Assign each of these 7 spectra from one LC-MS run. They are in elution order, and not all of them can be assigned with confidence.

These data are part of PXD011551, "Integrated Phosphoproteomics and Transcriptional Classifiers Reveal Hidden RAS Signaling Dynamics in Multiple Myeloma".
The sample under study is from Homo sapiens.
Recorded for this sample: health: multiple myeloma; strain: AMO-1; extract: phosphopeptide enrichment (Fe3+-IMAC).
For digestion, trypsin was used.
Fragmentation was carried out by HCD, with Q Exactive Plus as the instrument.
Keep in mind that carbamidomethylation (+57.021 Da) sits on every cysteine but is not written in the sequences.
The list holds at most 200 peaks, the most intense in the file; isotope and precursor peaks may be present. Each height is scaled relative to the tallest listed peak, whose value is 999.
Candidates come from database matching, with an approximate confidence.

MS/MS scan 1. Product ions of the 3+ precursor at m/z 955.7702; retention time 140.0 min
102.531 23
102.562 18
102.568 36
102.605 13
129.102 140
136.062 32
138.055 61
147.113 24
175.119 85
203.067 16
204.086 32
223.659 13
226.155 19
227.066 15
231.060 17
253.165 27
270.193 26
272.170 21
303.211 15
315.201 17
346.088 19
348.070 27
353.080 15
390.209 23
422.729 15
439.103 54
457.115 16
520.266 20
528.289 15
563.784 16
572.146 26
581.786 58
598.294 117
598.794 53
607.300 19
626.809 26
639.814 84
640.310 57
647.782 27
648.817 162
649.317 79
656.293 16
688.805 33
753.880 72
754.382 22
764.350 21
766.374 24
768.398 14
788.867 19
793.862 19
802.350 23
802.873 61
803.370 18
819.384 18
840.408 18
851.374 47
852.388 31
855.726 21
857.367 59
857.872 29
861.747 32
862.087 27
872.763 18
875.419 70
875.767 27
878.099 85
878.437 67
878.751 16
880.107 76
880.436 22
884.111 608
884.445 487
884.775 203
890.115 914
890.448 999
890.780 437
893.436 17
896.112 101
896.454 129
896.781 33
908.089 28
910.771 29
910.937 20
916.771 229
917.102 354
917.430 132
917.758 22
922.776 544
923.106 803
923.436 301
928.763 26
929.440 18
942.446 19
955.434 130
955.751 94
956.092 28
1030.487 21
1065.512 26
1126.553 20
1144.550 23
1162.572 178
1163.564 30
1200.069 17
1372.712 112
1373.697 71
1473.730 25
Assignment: LREQGTES[+79.9663]RSST[+79.9663]PLPTISSSAENTR selected as M+1 (0.55); or LREQGT[+79.9663]ESRSST[+79.9663]PLPTISSSAENTR selected as M+1 (0.35); or LREQGTESRS[+79.9663]ST[+79.9663]PLPTISSSAENTR selected as M+1 (0.05)
The fragments leave the site open.
Annotation, taking the likeliest candidate: 175.119 y1, 390.209 y3, 764.350 y7, 851.374 y8, 1065.512 y10, 1162.572 y11, 581.786 y11++, 1372.712 y13, 942.446 y17++, 270.193 b2, 656.293 b11++, 1144.550 y11-H2O, 253.165 b2-NH3, 520.266 b9-H3PO4++, 1126.553 b10-H3PO4, 563.784 b10-H3PO4++, 607.300 b11-H3PO4++, 647.782 b11-NH3++, 802.873 b14-H3PO4++, 922.776 precursor-H3PO4+++, 955.434 precursor+++, 803.370 b14-H3PO4++ isotope, 923.106 precursor-H3PO4+++ isotope, 923.436 precursor-H3PO4+++ 2nd isotope

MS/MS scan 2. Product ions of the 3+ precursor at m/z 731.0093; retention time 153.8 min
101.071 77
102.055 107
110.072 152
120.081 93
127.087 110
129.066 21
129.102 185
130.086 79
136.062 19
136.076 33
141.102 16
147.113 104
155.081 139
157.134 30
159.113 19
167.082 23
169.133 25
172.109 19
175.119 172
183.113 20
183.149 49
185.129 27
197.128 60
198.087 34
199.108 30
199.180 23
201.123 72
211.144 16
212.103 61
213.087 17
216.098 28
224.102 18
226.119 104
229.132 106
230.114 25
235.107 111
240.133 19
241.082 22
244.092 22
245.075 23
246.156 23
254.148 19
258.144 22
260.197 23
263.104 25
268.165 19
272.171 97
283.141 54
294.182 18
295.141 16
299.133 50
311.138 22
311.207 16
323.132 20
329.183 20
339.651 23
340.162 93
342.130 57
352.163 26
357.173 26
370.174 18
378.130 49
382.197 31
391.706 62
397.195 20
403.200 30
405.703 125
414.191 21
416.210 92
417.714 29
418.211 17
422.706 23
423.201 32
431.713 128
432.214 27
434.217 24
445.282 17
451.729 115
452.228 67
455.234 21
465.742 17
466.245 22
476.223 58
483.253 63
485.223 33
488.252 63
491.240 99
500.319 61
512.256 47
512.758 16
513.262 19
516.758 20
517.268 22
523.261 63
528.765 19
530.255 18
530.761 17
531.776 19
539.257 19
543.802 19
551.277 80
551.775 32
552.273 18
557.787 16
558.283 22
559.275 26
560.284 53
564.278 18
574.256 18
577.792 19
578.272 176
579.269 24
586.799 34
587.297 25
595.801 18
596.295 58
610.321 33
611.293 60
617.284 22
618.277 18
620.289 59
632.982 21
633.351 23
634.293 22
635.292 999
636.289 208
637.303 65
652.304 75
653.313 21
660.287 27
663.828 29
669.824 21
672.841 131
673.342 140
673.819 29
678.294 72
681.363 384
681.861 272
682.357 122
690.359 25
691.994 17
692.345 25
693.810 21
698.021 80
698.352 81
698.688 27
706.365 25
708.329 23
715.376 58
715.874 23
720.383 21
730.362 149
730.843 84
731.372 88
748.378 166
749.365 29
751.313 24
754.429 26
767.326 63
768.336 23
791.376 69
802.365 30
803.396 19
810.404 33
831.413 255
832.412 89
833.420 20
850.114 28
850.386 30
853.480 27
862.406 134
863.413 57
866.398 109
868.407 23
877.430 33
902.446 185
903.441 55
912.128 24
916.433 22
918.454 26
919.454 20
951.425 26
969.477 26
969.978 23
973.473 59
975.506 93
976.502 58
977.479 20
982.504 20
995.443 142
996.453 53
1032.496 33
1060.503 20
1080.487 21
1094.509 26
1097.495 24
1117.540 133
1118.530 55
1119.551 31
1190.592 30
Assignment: GPGQGSGHLAIGSAAT[+79.9663]LGSGGMAR selected as M+1 (0.99)
Annotation: 175.119 y1, 246.156 y2, 434.217 y4, 491.240 y5, 578.272 y6, 635.292 y7, 748.378 y8, 155.081 b2, 212.103 b3, 340.162 b4, 678.294 b8, 339.651 b8++, 791.376 b9, 862.406 b10, 431.713 b10++, 975.506 b11, 488.252 b11++, 516.758 b12++, 1119.551 b13, 560.284 b13++, 1190.592 b14, 595.801 b14++, 850.386 b19++, 229.132 y2-NH3, 617.284 y7-H2O, 831.413 y9-H3PO4, 416.210 y9-H3PO4++, 902.446 y10-H3PO4, 451.729 y10-H3PO4++, 1117.540 y13-H3PO4, 559.275 y13-H3PO4++, 969.477 y22-H3PO4++, 323.132 b4-NH3, 660.287 b8-H2O, 422.706 b10-H2O++, 423.201 b10-NH3++, 551.277 b13-H2O++, 586.799 b14-H2O++, 672.841 b16-H3PO4++, 127.087 a2, 698.021 precursor-H3PO4+++, 157.134 internal-LA-CO, 185.129 internal-LA, 198.087 internal-GSA-H2O, 216.098 internal-GSA, 230.114 internal-SAA, 240.133 internal-IGS-H2O, 258.144 internal-IGS, 283.141 internal-PGQ, 329.183 internal-AIGS, 101.071 Imm-Q, 110.072 Imm-H, 432.214 b10++ isotope, 452.228 y10-H3PO4++ isotope, 551.775 b13-H2O++ isotope, 552.273 b13-H2O++ 2nd isotope, 587.297 b14-H2O++ isotope, 673.342 b16-H3PO4++ isotope, 698.352 precursor-H3PO4+++ isotope, 698.688 precursor-H3PO4+++ 2nd isotope, 832.412 y9-H3PO4 isotope, 833.420 y9-H3PO4 2nd isotope, 863.413 b10 isotope, 903.441 y10-H3PO4 isotope, 969.978 y22-H3PO4++ isotope, 976.502 b11 isotope

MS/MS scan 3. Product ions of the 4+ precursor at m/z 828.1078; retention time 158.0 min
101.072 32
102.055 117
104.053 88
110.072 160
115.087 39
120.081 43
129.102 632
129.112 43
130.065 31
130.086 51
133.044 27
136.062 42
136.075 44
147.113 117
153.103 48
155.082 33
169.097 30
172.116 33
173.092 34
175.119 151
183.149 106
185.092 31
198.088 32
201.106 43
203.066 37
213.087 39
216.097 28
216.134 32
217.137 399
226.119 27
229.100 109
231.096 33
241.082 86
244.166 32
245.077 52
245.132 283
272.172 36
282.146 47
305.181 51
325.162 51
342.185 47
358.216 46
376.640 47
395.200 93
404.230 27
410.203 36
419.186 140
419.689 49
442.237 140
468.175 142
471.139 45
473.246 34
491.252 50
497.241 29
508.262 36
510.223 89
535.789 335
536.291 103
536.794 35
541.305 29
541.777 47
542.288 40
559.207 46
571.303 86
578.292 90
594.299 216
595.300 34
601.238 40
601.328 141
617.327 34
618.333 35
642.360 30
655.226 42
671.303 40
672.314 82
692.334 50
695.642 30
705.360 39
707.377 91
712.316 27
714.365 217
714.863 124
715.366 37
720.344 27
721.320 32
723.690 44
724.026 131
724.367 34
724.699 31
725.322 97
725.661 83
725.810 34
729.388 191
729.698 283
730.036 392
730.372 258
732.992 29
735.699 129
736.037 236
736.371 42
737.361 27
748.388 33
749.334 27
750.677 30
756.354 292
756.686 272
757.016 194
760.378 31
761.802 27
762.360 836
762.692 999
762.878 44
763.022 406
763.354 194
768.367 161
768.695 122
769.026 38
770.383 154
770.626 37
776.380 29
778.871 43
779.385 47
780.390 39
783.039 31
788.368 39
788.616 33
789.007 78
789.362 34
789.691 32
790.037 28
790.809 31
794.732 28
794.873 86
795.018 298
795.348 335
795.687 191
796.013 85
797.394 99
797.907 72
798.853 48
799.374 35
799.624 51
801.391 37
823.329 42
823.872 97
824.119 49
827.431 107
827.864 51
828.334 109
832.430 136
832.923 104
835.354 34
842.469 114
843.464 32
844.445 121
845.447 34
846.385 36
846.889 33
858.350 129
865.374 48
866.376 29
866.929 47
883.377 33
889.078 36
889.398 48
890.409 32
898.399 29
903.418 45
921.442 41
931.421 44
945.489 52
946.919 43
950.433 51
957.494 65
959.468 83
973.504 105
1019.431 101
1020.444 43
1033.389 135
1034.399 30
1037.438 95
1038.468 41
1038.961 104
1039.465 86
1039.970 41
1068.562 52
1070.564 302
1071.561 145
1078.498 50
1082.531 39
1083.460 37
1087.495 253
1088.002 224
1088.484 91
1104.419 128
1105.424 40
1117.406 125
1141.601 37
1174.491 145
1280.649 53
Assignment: S[+79.9663]PHS[+79.9663]PSPIATPPSQSSSCSDAPMLSTVHSAK selected as M+1 (0.65); or S[+79.9663]PHSPS[+79.9663]PIATPPSQSSSCSDAPMLSTVHSAK selected as M+1 (0.20); or SPHS[+79.9663]PS[+79.9663]PIATPPSQSSSCSDAPMLSTVHSAK selected as M+1 (0.15)
The fragments leave the site open.
Annotation, taking the likeliest candidate: 147.113 y1, 305.181 y3, 442.237 y4, 541.305 y5, 642.360 y6, 729.388 y7, 842.469 y8, 973.504 y9, 1070.564 y10, 535.789 y10++, 1141.601 y11, 571.303 y11++, 946.919 y18++, 1038.961 y20++, 1087.495 y21++, 725.322 y21+++, 129.102 y1-H2O, 130.086 y1-NH3, 1078.498 y21-H2O++, 471.139 b4-H3PO4, 655.226 b6-H3PO4, 376.640 b7-H3PO4++, 865.374 b8-H3PO4, 1037.438 b10-H3PO4, 1117.406 b10-H2O, 559.207 b10-H2O++, 282.146 internal-PSP, 342.185 internal-PML, 395.200 internal-VHSA, 410.203 internal-PPSQ, 101.072 Imm-Q, 104.053 Imm-M, 110.072 Imm-H, 133.044 Imm-C(cam), 536.291 y10++ isotope, 536.794 y10++ 2nd isotope, 725.661 y21+++ isotope, 866.376 b8-H3PO4 isotope, 1039.465 y20++ isotope, 1039.970 y20++ 2nd isotope, 1071.561 y10 isotope, 1088.002 y21++ isotope

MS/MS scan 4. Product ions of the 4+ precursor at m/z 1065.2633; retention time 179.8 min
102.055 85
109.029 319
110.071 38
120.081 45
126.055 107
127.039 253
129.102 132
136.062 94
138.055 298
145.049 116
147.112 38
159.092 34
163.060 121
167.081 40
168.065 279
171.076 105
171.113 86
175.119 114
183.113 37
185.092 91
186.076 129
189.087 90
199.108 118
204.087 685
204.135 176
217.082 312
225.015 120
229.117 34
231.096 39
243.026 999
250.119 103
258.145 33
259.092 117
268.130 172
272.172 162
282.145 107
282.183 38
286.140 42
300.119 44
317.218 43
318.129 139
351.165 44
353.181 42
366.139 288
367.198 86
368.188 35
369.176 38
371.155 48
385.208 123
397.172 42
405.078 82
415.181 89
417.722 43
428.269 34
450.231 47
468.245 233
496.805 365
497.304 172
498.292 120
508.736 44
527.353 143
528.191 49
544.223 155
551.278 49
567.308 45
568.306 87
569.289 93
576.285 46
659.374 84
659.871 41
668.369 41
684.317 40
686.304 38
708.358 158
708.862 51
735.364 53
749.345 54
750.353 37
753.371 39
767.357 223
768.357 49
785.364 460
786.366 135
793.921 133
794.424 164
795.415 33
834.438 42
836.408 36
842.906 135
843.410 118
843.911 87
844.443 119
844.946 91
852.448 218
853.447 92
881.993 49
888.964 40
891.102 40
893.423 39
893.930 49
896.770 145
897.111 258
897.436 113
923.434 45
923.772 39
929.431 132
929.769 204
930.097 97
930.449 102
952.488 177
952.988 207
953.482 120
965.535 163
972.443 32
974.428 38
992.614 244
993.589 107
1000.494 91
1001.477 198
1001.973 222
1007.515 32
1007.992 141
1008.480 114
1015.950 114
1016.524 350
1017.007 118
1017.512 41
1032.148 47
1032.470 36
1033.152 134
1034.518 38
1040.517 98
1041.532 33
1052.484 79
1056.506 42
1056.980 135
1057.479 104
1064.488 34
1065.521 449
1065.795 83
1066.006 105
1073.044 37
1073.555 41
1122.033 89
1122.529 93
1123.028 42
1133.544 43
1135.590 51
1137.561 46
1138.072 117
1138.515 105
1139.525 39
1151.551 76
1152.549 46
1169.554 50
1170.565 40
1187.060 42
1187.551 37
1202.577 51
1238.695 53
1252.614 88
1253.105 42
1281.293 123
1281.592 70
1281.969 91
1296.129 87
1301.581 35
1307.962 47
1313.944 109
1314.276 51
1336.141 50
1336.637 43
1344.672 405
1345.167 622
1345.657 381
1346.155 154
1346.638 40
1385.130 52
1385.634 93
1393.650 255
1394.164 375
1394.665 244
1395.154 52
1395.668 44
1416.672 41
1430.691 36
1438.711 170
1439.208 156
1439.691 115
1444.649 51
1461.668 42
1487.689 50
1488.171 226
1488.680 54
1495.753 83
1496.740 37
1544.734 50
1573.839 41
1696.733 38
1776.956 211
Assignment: TDTPPSSVPTSVISTPSTEEIQSETPGDAQGS[+79.9663]PPELKRPR selected as M+2 (0.90)
Annotation: 175.119 y1, 272.172 y2, 428.269 y3, 992.614 y8, 496.805 y8++, 1344.672 y11, 708.358 y12++, 842.906 y15++, 893.423 y16++, 1001.477 y18++, 1122.033 y20++, 1393.650 y25++, 929.431 y25+++, 1487.689 y27++, 1281.293 y36+++, 217.082 b2, 318.129 b3, 415.181 b4, 686.304 b7, 785.364 b8, 1169.554 b12, 659.374 y12-H3PO4++, 793.921 y15-H3PO4++, 844.443 y16-H3PO4++, 952.488 y18-H3PO4++, 1016.524 y19-H3PO4++, 1056.506 y19-H2O++, 1056.980 y19-NH3++, 1073.044 y20-H3PO4++, 1137.561 y21-H3PO4++, 1252.614 y23-H3PO4++, 1296.129 y24-H3PO4++, 1336.141 y24-H2O++, 1385.130 y25-NH3++, 1438.711 y27-H3PO4++, 300.119 b3-H2O, 397.172 b4-H2O, 767.357 b8-H2O, 1052.484 b11-H2O, 1151.551 b12-H2O, 189.087 a2, 268.130 internal-PTS-H2O, 282.145 internal-PPS, 286.140 internal-PTS, 369.176 internal-PPSS, 371.155 internal-TPGD, 385.208 internal-SVPT, 468.245 internal-PPSSV, 498.292 internal-PTSVI, 544.223 internal-PSTEE, 569.289 internal-PSSVPT, 102.055 Imm-E, 497.304 y8++ isotope, 659.871 y12-H3PO4++ isotope, 708.862 y12++ isotope, 768.357 b8-H2O isotope, 786.366 b8 isotope, 794.424 y15-H3PO4++ isotope, 843.410 y15++ isotope, 843.911 y15++ 2nd isotope, 844.946 y16-H3PO4++ isotope, 893.930 y16++ isotope, 929.769 y25+++ isotope, 930.097 y25+++ 2nd isotope, 952.988 y18-H3PO4++ isotope, 953.482 y18-H3PO4++ 2nd isotope, 1001.973 y18++ isotope, 1057.479 y19-NH3++ isotope, 1073.555 y20-H3PO4++ isotope, 1122.529 y20++ isotope, 1123.028 y20++ 2nd isotope, 1138.072 y21-H3PO4++ isotope, 1152.549 b12-H2O isotope, 1170.565 b12 isotope, 1336.637 y24-H2O++ isotope, 1385.634 y25-NH3++ isotope, 1394.164 y25++ isotope, 1394.665 y25++ 2nd isotope, 1439.208 y27-H3PO4++ isotope

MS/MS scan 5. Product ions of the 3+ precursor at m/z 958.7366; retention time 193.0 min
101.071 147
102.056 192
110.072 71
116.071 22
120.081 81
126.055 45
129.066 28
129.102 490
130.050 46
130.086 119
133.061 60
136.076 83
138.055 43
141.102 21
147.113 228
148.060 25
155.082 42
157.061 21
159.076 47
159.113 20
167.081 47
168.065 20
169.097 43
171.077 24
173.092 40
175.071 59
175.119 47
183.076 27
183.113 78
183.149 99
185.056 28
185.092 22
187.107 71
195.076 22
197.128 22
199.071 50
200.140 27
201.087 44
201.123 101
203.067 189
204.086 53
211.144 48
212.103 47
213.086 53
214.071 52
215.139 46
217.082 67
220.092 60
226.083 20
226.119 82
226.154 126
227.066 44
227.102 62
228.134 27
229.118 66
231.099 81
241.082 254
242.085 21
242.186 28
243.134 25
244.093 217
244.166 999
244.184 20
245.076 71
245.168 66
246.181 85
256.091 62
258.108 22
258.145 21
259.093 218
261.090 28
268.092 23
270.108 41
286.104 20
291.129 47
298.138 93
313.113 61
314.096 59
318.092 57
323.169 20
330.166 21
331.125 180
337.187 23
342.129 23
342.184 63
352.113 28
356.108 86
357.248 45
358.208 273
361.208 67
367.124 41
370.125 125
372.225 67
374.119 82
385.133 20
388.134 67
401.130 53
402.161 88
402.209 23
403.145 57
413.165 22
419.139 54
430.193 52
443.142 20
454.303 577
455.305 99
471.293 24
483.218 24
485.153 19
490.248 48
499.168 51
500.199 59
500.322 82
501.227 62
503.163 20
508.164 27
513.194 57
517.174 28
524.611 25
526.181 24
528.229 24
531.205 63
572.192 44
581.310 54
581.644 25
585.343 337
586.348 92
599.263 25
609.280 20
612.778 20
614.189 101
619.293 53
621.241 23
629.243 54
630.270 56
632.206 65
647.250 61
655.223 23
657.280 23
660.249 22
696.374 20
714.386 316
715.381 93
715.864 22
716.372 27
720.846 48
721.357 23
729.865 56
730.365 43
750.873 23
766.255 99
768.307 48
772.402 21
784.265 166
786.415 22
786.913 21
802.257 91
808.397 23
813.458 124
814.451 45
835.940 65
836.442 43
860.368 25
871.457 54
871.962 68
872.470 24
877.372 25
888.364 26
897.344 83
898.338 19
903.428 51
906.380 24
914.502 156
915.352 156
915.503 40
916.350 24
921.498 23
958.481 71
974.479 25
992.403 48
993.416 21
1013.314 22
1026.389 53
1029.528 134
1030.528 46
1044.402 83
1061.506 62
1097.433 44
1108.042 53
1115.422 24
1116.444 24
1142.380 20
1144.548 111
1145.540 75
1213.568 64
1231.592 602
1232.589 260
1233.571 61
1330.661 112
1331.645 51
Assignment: EEEEDS[+79.9663]TIEASDQVSDDTVEMPLPK selected as M+1 (0.35); or EEEEDST[+79.9663]IEASDQVSDDTVEMPLPK selected as M+1 (0.30); or EEEEDSTIEAS[+79.9663]DQVSDDTVEMPLPK selected as M+1 (0.30)
The fragments leave the site open.
Annotation, taking the likeliest candidate: 147.113 y1, 244.166 y2, 357.248 y3, 454.303 y4, 585.343 y5, 714.386 y6, 813.458 y7, 914.502 y8, 1029.528 y9, 1144.548 y10, 1231.592 y11, 1330.661 y12, 729.865 y13++, 259.093 b2, 388.134 b3, 517.174 b4, 632.206 b5, 1142.380 b9, 129.102 y1-H2O, 130.086 y1-NH3, 226.154 y2-H2O, 696.374 y6-H2O, 1213.568 y11-H2O, 241.082 b2-H2O, 370.125 b3-H2O, 499.168 b4-H2O, 614.189 b5-H2O, 915.352 b8-H3PO4, 1044.402 b9-H3PO4, 102.056 a1, 231.099 a2, 159.076 internal-AS, 159.113 internal-VS-CO, 169.097 internal-VS-H2O, 173.092 internal-EA-CO, 175.071 internal-SD-CO, 183.076 internal-EA-H2O, 183.113 internal-TV-H2O, 183.149 internal-PL-CO, 185.056 internal-SD-H2O, 187.107 internal-VS, 197.128 internal-TI-H2O, 199.071 internal-DT-H2O, 200.140 internal-QV-CO, 201.087 internal-EA, 201.123 internal-TV, 203.067 internal-SD, 211.144 internal-PL, 215.139 internal-TI, 217.082 internal-DT, 227.066 internal-ED-H2O, 228.134 internal-QV, 229.118 internal-VE, 243.134 internal-IE, 244.093 internal-DQ, 245.076 internal-ED, 261.090 internal-EM, 313.113 internal-SDQ-H2O, 318.092 internal-SDD, 330.166 internal-TVE, 331.125 internal-SDQ, 342.184 internal-MPL, 356.108 internal-EED-H2O, 374.119 internal-EED, 402.161 internal-ASDQ, 403.145 internal-EASD, 419.139 internal-SDDT, 430.193 internal-SDQV, 503.163 internal-EEED, 101.071 Imm-Q, 242.085 b2-H2O isotope, 245.168 y2 isotope, 455.305 y4 isotope, 586.348 y5 isotope, 730.365 y13++ isotope, 915.503 y8 isotope, 916.350 b8-H3PO4 isotope, 1030.528 y9 isotope, 1232.589 y11 isotope

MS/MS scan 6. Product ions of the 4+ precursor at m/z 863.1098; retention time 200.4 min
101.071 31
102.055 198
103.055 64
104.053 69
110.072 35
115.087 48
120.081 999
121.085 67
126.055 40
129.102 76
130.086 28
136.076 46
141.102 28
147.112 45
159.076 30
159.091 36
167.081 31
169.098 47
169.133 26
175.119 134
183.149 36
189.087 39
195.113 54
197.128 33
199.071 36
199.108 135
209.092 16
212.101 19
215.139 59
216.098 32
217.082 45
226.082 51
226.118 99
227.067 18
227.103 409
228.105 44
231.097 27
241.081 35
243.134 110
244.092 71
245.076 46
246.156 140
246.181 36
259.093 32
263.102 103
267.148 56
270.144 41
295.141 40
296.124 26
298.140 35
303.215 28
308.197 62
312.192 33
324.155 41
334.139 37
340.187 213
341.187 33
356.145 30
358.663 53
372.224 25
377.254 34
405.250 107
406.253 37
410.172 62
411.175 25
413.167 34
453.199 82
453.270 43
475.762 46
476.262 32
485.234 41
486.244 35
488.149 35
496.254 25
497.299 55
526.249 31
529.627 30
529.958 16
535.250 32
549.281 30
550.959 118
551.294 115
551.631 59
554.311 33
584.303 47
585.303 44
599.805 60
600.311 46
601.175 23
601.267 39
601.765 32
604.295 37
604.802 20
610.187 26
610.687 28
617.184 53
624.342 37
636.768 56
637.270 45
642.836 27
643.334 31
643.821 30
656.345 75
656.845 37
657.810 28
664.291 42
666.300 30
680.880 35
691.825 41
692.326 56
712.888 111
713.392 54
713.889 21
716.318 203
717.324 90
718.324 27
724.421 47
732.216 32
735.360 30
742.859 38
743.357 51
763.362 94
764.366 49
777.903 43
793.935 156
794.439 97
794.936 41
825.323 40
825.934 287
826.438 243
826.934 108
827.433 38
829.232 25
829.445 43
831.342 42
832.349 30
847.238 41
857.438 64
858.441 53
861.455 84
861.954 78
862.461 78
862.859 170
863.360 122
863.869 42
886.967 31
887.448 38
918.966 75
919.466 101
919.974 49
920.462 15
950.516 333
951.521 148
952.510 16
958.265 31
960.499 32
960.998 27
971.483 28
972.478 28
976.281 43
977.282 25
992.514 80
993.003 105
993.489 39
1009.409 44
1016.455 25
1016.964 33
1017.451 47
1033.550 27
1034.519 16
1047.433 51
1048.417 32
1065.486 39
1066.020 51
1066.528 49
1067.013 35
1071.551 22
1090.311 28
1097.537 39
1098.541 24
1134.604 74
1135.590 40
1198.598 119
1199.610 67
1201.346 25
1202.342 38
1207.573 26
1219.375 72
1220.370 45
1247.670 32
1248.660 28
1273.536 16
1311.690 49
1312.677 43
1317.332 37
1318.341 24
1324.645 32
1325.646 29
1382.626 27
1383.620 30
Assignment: GDMS[+79.9663]DEDDENEFFDAPEIITM[+15.9949]PENLGHKR selected as M+2 (0.98)
Annotation: 175.119 y1, 303.215 y2, 497.299 y4, 724.421 y6, 950.516 y8, 475.762 y8++, 549.281 y9++, 1198.598 y10, 599.805 y10++, 1311.690 y11, 656.345 y11++, 712.888 y12++, 825.934 y14++, 550.959 y14+++, 861.455 y15++, 918.966 y16++, 1317.332 b11, 1033.550 y9-CH4SO, 1134.604 y10-CH4SO, 624.342 y11-CH4SO++, 793.935 y14-CH4SO++, 886.967 y16-CH4SO++, 488.149 b5-H3PO4, 617.184 b6-H3PO4, 732.216 b7-H3PO4, 847.238 b8-H3PO4, 976.281 b9-H3PO4, 1219.375 b11-H3PO4, 298.140 internal-APE, 334.139 internal-FDA, 340.187 internal-PEI, 410.172 internal-FFD, 413.167 internal-DAPE, 453.270 internal-PEII, 102.055 Imm-E, 104.053 Imm-M, 110.072 Imm-H, 120.081 Imm-F, 121.085 Imm-F isotope, 341.187 internal-PEI isotope, 411.175 internal-FFD isotope, 476.262 y8++ isotope, 551.294 y14+++ isotope, 551.631 y14+++ 2nd isotope, 600.311 y10++ isotope, 656.845 y11++ isotope, 713.392 y12++ isotope, 713.889 y12++ 2nd isotope, 794.439 y14-CH4SO++ isotope, 794.936 y14-CH4SO++ 2nd isotope, 826.438 y14++ isotope, 826.934 y14++ 2nd isotope, 827.433 y14++ 3rd isotope, 861.954 y15++ isotope, 862.461 y15++ 2nd isotope, 919.466 y16++ isotope, 919.974 y16++ 2nd isotope, 951.521 y8 isotope, 977.282 b9-H3PO4 isotope, 1199.610 y10 isotope, 1220.370 b11-H3PO4 isotope, 1318.341 b11 isotope

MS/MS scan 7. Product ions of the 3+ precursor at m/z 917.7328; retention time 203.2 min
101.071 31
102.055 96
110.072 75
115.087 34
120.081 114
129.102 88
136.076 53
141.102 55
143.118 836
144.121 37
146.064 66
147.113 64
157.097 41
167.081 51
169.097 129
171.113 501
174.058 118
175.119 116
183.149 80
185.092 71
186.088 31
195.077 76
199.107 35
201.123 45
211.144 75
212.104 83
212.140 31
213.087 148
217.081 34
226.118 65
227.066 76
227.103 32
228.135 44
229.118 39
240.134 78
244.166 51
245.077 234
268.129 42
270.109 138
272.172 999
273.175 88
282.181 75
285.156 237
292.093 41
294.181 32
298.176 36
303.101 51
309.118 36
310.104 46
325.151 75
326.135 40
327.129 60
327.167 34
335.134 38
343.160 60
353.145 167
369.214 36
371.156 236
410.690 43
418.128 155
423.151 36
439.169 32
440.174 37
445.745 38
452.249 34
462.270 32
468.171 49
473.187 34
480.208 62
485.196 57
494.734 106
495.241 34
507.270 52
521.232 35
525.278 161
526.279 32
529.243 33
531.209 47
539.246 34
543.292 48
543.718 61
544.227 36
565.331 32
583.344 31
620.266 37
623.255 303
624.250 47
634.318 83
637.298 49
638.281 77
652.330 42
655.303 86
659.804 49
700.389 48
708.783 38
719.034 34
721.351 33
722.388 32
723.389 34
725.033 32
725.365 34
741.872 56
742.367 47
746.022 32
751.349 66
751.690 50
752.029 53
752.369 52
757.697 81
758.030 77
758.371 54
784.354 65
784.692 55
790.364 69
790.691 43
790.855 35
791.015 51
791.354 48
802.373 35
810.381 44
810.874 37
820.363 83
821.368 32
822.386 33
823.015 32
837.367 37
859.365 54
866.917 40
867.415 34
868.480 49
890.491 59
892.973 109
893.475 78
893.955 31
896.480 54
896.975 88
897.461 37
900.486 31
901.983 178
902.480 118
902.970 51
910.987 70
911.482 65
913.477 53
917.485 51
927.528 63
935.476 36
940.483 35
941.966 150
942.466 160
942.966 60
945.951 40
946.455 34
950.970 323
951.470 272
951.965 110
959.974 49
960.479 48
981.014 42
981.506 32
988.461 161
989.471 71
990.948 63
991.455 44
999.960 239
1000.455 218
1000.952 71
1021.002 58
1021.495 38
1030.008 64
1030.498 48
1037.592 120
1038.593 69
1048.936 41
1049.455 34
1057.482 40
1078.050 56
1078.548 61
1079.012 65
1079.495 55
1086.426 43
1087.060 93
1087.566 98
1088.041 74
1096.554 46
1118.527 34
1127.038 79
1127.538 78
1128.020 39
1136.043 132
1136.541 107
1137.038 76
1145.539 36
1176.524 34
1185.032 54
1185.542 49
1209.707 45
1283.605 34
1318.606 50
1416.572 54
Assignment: GLNPDGTPALSTLGGFS[+79.9663]PAS[+79.9663]KPSS[+79.9663]PR (0.80); or GLNPDGTPALSTLGGFS[+79.9663]PAS[+79.9663]KPS[+79.9663]SPR (0.05)
The fragments leave the site open.
Annotation, taking the likeliest candidate: 175.119 y1, 272.172 y2, 439.169 y3, 623.255 y5, 751.349 y6, 543.718 y9++, 1048.936 y19++, 823.015 y23+++, 171.113 b2, 285.156 b3, 655.303 b7, 525.278 y5-H3PO4, 820.363 y7-H3PO4, 410.690 y7-H3PO4++, 988.461 y9-H3PO4, 494.734 y9-H3PO4++, 1416.572 y13-H3PO4, 708.783 y13-H3PO4++, 859.365 y16-H3PO4++, 999.960 y19-H3PO4++, 1185.032 y23-H3PO4++, 268.129 b3-NH3, 480.208 b5-NH3, 637.298 b7-H2O, 638.281 b7-NH3, 143.118 a2, 141.102 internal-PA-CO, 157.097 internal-PS-CO, 167.081 internal-PS-H2O, 169.097 internal-PA, 185.092 internal-PS, 199.107 internal-TP, 201.123 internal-LS, 212.104 internal-NP, 213.087 internal-PD, 228.135 internal-LN, 270.109 internal-PDG, 282.181 internal-PAL, 327.129 internal-NPD, 327.167 internal-GTPA, 369.214 internal-PALS, 371.156 internal-PDGT, 539.246 internal-PDGTPA, 583.344 internal-PALSTL, 120.081 Imm-F, 144.121 a2 isotope, 273.175 y2 isotope, 526.279 y5-H3PO4 isotope, 821.368 y7-H3PO4 isotope, 989.471 y9-H3PO4 isotope, 1000.455 y19-H3PO4++ isotope, 1000.952 y19-H3PO4++ 2nd isotope, 1185.542 y23-H3PO4++ isotope